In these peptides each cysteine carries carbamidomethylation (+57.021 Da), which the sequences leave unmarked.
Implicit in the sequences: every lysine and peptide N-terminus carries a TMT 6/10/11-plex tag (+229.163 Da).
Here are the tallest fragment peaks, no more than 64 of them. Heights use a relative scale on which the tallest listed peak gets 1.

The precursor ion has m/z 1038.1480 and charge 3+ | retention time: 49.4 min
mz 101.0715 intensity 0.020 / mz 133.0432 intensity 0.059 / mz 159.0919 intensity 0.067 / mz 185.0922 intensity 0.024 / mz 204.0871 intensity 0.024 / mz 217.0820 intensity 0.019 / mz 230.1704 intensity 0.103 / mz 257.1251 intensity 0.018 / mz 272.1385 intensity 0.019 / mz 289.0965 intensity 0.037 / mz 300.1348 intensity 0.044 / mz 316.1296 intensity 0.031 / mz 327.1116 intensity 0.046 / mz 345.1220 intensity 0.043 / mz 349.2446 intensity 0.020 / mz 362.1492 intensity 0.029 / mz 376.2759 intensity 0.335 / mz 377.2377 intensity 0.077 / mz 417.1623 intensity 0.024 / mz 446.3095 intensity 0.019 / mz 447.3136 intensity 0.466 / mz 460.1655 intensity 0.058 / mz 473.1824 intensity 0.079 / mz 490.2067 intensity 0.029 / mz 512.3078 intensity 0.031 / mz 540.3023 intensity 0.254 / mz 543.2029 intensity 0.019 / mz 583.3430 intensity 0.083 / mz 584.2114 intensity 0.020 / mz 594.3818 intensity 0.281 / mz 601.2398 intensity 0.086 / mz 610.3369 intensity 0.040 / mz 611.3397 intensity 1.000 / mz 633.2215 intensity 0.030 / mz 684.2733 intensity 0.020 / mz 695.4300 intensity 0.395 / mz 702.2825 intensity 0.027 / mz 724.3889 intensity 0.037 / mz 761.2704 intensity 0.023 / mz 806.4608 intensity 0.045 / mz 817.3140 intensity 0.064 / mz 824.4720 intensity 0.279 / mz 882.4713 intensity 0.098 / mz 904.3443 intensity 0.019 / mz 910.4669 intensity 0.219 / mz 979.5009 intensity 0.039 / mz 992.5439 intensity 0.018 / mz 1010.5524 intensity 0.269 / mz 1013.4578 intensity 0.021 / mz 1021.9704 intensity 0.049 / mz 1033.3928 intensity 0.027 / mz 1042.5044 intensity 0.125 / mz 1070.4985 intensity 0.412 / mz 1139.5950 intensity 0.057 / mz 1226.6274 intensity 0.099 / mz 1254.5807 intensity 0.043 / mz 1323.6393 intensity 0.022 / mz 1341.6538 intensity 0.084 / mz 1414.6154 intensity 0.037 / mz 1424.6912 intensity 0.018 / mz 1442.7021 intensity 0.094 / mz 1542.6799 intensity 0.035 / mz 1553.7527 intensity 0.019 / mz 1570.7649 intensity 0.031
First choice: FYAP[Oxidation]WCPSCQQTDSEWETFAK 0.80; else FYAPW[Oxidation]CPSCQQTDSEWETFAK 0.05
Species: Rattus norvegicus
Peak identities (best match): Imm-Q 101.0715, Imm-C(cam) 133.0432, Imm-W 159.0919, int AP[Oxidation] 185.0922, int TD 217.0820, intact tag 230.1704, int QQ 257.1251, int P[Oxidation]W-28 272.1385, int CQ 289.0965, int P[Oxidation]W 300.1348, int EW 316.1296, int CPS-18 327.1116, int CPS 345.1220, a1 349.2446, y1 376.2759, b1 377.2377, y2 447.3136, int P[Oxidation]WC 460.1655, int PSCQ 473.1824, a2 512.3078, b2 540.3023, a3 583.3430, y3 594.3818, int PSCQQ 601.2398, b3 611.3397, y4 695.4300, b4 724.3889, y5-18 806.4608, y5 824.4720, a5 882.4713, b5 910.4669, y6-18 992.5439, y6 1010.5524, y15-17^2 1013.4578, y15^2 1021.9704, a6 1042.5044, b6 1070.4985, y7 1139.5950, y8 1226.6274, b8 1254.5807, y9-18 1323.6393, y9 1341.6538, b9 1414.6154, y10-18 1424.6912, y10 1442.7021, b10 1542.6799, y11 1570.7649

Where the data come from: The sample was sourced from Rattus norvegicus. Conditions of this sample: material: adenohypophysis; multiplexed conditions: negative control and GnRH (gonadorelin) treated. The digesting enzyme was trypsin. Fragment spectra were generated by HCD and measured on Q Exactive HF.